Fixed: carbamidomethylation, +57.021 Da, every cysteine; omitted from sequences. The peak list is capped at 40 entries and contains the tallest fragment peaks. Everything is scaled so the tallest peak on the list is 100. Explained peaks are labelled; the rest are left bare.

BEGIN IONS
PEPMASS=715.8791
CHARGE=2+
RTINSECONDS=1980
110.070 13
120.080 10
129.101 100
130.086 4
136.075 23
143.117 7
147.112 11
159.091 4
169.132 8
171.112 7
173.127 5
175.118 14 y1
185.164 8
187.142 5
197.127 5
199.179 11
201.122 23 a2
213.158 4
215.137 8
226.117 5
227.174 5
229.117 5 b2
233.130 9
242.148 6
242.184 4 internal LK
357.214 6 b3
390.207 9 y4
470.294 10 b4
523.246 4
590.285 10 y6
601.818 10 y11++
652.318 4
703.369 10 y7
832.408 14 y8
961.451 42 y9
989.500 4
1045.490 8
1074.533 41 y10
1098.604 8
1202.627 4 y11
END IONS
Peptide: DLKIEELAEGTGR [firm, 99%]
Mods: none
Elemental formula: C60H103N17O23
Precursor mass error: +1.7 ppm
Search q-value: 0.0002
Precursor neutral mass: 1429.744 Da

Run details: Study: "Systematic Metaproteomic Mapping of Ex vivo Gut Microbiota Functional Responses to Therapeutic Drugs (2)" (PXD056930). Conditions of this sample: organism: human gut metagenome; material: feces (ex vivo cultured gut microbiota). Enzyme used for proteolysis: trypsin. Fragment spectra were generated by HCD and measured on Orbitrap Exploris 480.